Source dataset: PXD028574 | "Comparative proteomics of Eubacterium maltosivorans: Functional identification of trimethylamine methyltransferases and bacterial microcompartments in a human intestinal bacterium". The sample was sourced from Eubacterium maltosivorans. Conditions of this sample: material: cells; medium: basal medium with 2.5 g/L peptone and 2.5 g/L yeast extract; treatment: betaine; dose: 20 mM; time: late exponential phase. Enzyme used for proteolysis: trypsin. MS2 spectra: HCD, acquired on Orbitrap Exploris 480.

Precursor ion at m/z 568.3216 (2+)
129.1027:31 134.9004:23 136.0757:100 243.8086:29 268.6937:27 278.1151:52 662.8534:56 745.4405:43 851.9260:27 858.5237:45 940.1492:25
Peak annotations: y7 (745.4405) | y8 +L (858.5237) | b2 +YN (278.1151) | y1-H2O (129.1027) | immonium Y (136.0757)
Putative IDs:
- YNLSDGILLK (prob. 0.60)
Observed mass: 1134.629 Da